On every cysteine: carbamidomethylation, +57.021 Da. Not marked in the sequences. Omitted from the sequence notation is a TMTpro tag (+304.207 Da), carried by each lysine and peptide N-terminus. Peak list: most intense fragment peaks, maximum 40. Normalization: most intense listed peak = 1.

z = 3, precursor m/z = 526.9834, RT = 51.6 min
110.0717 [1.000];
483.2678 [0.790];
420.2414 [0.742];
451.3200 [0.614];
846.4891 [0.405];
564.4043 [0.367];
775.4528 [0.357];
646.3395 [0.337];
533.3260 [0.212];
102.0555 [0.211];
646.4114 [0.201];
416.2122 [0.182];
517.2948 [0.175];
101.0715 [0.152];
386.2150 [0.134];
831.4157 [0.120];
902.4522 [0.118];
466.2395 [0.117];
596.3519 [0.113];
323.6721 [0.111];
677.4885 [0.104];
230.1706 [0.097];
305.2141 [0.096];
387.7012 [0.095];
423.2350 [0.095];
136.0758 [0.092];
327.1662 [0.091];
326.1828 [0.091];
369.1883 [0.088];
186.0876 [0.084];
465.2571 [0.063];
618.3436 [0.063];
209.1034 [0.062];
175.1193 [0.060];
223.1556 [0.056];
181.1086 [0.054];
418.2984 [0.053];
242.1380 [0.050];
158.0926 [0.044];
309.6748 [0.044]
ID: DPEQGALLK 99%
PTMs: only the fixed ones
Chemical formula: C58[13C]14H121N13[15N]4O21
Error: +0.6 ppm
Explained intensity: 39%
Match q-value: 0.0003
Precursor neutral mass: 1577.928 Da
Fragment annotation:
110.0717 [1.000] "?";
483.2678 [0.790] "?";
420.2414 [0.742] "b(1)";
451.3200 [0.614] "y(1)";
846.4891 [0.405] "?";
564.4043 [0.367] "y(2)";
775.4528 [0.357] "?";
646.3395 [0.337] "b(3)";
533.3260 [0.212] "?";
102.0555 [0.211] "E immonium";
646.4114 [0.201] "?";
416.2122 [0.182] "?";
517.2948 [0.175] "b(2)";
101.0715 [0.152] "Q immonium";
386.2150 [0.134] "?";
831.4157 [0.120] "b(5)";
902.4522 [0.118] "b(6)";
466.2395 [0.117] "?";
596.3519 [0.113] "?";
323.6721 [0.111] "?";
677.4885 [0.104] "y(3)";
230.1706 [0.097] "?";
305.2141 [0.096] "whole tag";
387.7012 [0.095] "?";
423.2350 [0.095] "?";
136.0758 [0.092] "?";
327.1662 [0.091] "?";
326.1828 [0.091] "?";
369.1883 [0.088] "?";
186.0876 [0.084] "?";
465.2571 [0.063] "?";
618.3436 [0.063] "a(3)";
209.1034 [0.062] "?";
175.1193 [0.060] "?";
223.1556 [0.056] "?";
181.1086 [0.054] "?";
418.2984 [0.053] "?";
242.1380 [0.050] "?";
158.0926 [0.044] "?";
309.6748 [0.044] "?"
Likely also present: DLLEAHIPPGGR, charge 3, m/z 526.97; its peaks: y(1) 175.1193 | y(4) 386.2150 | y(5) 483.2678 | b(2) 533.3260 | y(6) 596.3519 | b(3) 646.4114 | b(4) 775.4528 | b(5) 846.4891

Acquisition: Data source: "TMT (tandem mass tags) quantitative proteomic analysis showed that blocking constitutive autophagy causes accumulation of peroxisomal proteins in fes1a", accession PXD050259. The sample analysed here came from Arabidopsis thaliana. Recorded for this sample: material: seedlings; medium: MS solid medium. Proteolysis was carried out with trypsin. MS2 spectra: HCD, acquired on Q Exactive HF.